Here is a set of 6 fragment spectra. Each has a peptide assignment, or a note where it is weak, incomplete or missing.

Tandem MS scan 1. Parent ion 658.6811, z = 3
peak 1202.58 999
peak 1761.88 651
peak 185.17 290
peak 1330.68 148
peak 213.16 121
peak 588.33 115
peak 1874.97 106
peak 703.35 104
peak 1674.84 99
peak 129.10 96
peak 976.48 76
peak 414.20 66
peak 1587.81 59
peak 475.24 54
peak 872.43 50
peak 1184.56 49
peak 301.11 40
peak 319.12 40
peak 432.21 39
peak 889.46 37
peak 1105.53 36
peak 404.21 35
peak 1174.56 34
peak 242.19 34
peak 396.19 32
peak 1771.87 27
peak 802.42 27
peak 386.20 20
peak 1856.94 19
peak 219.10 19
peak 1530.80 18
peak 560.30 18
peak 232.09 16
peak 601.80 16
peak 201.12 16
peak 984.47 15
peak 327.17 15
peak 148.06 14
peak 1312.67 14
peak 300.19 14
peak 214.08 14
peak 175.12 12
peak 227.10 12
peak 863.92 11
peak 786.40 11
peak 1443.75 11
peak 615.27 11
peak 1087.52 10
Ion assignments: y1 175.12 | y3 475.24 | y4 588.33 | y5 703.35 | y6 802.42 | y7 889.46 | y8 976.48 | y9 1105.53 | y10 1202.58 | y10^2 601.80 | y11 1330.68 | y12 1443.75 | y13 1530.80 | y14 1587.81 | y15 1674.84 | y16 1761.88 | y17 1874.97 | b2 213.16 | b3 300.19 | y7-NH3 872.43 | y9-H2O 1087.52 | y10-H2O 1184.56 | y11-H2O 1312.67 | y17-H2O 1856.94 | a2 185.17 | int LS 201.12 | int SSG-H2O 214.08 | int PE 227.10 | int SSG 232.09 | int LK 242.19 | int SSGS 319.12 | int PESSVD 615.27
Proposed peptides:
1. VLSSGSLKPESSVDIWNR | 99%

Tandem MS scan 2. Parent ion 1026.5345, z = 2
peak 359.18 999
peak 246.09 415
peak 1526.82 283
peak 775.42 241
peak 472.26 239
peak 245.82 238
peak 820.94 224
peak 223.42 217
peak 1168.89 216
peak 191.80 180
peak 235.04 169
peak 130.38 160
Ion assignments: b3 246.09 | b4 359.18 | b5 472.26
Proposed peptides:
1. GMGLINNIFNDEAM[Oxidation]KKLK | 60%
2. other | 40%

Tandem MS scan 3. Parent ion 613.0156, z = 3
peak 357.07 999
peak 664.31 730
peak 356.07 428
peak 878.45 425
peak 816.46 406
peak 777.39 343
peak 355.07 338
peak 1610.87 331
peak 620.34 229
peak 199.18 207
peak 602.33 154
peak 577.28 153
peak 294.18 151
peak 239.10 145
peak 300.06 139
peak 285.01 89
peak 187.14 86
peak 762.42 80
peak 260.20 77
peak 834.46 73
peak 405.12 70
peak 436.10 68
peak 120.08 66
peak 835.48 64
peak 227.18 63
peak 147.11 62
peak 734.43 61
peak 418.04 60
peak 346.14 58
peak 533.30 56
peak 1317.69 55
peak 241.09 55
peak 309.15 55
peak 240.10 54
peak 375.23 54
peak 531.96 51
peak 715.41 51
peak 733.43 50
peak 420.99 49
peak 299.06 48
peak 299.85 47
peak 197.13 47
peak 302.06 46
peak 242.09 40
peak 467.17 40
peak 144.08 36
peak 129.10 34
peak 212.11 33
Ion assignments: y1 147.11 | y2 260.20 | y3 375.23 | y5 577.28 | y6 664.31 | y7 777.39 | y8 878.45 | y13 1317.69 | y16 1610.87 | b2 227.18 | y1-H2O 129.10 | a2 199.18 | int PPV 294.18 | int SSDD 405.12
Proposed peptides:
1. LLPPVPGATLTLSSDDIK | 99%

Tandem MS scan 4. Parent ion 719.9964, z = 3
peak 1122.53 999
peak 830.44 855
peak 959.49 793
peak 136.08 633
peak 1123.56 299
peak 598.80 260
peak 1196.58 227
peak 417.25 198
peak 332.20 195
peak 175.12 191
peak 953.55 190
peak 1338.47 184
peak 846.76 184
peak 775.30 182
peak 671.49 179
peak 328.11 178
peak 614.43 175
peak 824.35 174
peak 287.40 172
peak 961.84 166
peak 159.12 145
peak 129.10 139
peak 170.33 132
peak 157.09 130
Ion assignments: y1 175.12 | y3 417.25 | y7 830.44 | y8 959.49 | y9 1122.53 | b7-NH3 775.30 | immonium Y 136.08
Proposed peptides:
1. QFNEEGSMIYEDANLLER | 90%

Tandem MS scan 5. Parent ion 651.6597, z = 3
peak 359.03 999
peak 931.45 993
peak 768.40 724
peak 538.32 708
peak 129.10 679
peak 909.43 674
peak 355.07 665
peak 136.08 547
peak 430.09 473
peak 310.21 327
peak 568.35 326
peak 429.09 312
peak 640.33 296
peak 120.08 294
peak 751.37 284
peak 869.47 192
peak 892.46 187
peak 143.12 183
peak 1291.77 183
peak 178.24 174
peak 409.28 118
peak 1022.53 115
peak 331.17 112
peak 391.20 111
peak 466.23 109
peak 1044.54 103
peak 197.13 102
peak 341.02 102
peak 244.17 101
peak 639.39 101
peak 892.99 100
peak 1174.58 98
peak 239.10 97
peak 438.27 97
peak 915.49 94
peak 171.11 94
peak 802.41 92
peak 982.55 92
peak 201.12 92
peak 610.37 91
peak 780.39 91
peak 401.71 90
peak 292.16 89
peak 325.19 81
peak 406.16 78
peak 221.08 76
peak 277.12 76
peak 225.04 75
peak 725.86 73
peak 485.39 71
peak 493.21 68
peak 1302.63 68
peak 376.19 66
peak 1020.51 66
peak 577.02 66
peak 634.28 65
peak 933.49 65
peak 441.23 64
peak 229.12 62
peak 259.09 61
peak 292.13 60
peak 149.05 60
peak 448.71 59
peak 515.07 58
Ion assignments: y3 438.27 | y5 640.33 | y6 768.40 | y7 931.45 | y7^2 466.23 | y8 1044.54 | y10 1302.63 | b3 391.20 | b6 780.39 | b7 909.43 | b8 1022.53 | y1-H2O 129.10 | y6-NH3 751.37 | y6-NH3^2 376.19 | int FEE 406.16 | immonium F 120.08 | immonium Y 136.08
Proposed peptides:
1. FKDIFEEIYQSDYKK | 99%

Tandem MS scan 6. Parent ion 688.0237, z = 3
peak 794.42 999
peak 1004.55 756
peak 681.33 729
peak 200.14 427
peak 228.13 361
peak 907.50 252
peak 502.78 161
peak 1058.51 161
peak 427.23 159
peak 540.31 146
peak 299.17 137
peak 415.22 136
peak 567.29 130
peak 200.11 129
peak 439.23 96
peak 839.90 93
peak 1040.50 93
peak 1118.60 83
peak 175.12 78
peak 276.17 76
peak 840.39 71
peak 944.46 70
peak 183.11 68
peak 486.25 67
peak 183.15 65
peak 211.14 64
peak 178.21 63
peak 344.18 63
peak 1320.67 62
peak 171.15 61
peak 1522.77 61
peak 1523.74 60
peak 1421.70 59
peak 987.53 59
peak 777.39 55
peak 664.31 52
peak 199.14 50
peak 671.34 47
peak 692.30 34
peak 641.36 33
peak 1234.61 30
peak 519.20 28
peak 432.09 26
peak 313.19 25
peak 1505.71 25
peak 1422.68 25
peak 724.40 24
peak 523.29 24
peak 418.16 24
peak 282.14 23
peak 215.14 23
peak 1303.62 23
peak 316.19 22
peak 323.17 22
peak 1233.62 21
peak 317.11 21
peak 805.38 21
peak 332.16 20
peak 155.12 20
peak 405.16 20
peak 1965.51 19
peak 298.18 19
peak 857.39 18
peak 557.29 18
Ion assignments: y1 175.12 | y2 276.17 | y3 439.23 | y4 567.29 | y5 681.33 | y6 794.42 | y7 907.50 | y8 1004.55 | y8^2 502.78 | y9 1118.60 | y10 1233.62 | y11 1320.67 | y12 1421.70 | b2 228.13 | b3 299.17 | b4 427.23 | b5 540.31 | b6 641.36 | b9 944.46 | b10 1058.51 | y5-NH3 664.31 | y5-H2O^2 332.16 | y6-NH3 777.39 | y8-NH3 987.53 | y11-NH3 1303.62 | b3-NH3 282.14 | b5-NH3 523.29 | b7-H2O 724.40 | b10-H2O 1040.50 | a2 200.14 | int PL-CO 183.15 | int PL 211.14 | int IT 215.14 | int LAQ 313.19 | int SDN 317.11 | int TSDN 418.16
Proposed peptides:
1. NLAQITTSDNPLLNQYTR | 99%

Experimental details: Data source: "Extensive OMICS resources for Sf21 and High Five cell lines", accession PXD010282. Species in the dataset: Spodoptera frugiperda and Trichoplusia ni. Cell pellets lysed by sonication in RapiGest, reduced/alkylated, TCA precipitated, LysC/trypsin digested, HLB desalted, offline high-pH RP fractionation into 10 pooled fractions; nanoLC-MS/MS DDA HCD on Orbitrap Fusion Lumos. Digestion was done with trypsin. Multiply charged fragments may be listed at their singly charged m/z, since the data were charge-deconvoluted.